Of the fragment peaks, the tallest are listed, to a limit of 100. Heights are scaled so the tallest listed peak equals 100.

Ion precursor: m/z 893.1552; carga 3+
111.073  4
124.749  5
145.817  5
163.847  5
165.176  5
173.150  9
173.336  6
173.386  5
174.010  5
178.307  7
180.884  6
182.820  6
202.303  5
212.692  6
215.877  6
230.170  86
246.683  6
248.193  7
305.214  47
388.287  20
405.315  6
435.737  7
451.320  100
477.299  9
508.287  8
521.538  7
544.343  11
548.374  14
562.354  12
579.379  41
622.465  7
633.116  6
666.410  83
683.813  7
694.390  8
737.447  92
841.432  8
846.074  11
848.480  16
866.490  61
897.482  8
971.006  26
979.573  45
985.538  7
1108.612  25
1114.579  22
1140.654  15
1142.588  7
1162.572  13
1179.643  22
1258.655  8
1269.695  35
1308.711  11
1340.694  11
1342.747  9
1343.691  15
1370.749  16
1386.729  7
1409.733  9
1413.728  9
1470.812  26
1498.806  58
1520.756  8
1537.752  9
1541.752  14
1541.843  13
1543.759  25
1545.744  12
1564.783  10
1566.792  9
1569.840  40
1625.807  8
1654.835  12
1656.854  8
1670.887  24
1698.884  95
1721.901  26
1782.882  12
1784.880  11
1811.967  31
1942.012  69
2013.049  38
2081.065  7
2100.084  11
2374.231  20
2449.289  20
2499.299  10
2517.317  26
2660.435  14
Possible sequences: none found
Precursor neutral mass: 2676.444 Da

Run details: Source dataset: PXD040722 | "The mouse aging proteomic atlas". Material from Mus musculus was analysed. Recorded for this sample: strain: C57BL/6J; genotype: wild type; mixed in run: ages 6, 15, 24 and 30 months. The peptides result from digestion with trypsin. Acquired on Orbitrap Fusion Lumos.